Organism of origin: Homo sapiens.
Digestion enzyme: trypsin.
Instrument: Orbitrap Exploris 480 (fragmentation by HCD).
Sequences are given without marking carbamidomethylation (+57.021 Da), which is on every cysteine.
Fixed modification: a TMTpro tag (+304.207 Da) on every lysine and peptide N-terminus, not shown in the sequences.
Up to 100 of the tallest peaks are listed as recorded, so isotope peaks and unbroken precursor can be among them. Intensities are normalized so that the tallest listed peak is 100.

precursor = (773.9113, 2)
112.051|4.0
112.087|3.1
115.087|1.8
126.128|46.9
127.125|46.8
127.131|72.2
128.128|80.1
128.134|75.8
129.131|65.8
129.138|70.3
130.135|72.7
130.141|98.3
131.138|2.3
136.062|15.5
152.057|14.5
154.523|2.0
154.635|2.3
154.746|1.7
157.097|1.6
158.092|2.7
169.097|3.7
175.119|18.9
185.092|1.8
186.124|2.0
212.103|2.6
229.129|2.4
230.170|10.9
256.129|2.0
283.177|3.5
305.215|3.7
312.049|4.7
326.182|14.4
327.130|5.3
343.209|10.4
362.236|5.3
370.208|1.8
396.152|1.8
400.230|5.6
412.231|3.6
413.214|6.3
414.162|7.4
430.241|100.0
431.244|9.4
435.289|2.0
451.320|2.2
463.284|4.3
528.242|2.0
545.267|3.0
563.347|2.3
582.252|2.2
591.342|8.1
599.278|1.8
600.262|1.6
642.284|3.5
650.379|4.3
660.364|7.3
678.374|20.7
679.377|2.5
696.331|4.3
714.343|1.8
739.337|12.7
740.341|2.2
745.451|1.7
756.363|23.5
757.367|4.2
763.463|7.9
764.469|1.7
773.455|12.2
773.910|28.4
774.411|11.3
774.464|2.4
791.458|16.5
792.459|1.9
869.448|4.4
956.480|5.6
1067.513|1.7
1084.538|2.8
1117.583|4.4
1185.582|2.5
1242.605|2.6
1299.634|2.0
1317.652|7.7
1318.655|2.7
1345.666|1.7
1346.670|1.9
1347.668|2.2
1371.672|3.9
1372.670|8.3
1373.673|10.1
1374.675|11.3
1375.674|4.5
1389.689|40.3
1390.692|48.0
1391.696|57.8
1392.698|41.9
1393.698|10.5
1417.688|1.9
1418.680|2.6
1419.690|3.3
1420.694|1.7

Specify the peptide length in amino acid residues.
12 residues long.

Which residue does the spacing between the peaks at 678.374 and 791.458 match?
Gap 113.084: leucine or isoleucine (L/I), residue mass 113.084.

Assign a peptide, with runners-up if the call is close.
GTQSIPNDSPAR
Estimated confidence: 99%

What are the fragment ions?
430.241 y4, 130.141 reporter, 128.128 reporter, 128.134 reporter, 130.135 reporter, 127.131 reporter, 129.138 reporter, 129.131 reporter, 126.128 reporter, 127.125 reporter, 773.910 prec++, 756.363 y7, 678.374 b4, 175.119 y1, 791.458 b5, 326.182 y3-NH3, 739.337 y7-NH3, 774.411 prec++ isotope, 343.209 y3, 431.244 y4 isotope, 591.342 b3, 763.463 a5, 414.162 internal PNDS, 660.364 b4-H2O, 413.214 y4-NH3, 956.480 y9, 327.130 internal PND, 362.236 b1, 869.448 y8, 1117.583 b8, 650.379 a4, 463.284 b2, 757.367 y7 isotope, 169.097 internal PA, 305.215 intact tag, 412.231 y4-H2O, 642.284 y6-NH3, 112.087 Imm-R-NH3, 545.267 y5, 1084.538 y10, 158.092 y1-NH3, 212.103 internal PN, 679.377 b4 isotope, 1185.582 y11, 229.129 y2-NH3, 563.347 a3, 131.138 reporter, 582.252 internal PNDSPA, 740.341 y7-NH3 isotope, 528.242 y5-NH3, 435.289 a2, 256.129 internal SPA, 792.459 b5 isotope, 185.092 internal SP, 764.469 a5 isotope, 1067.513 y10-NH3, 157.097 internal SP-CO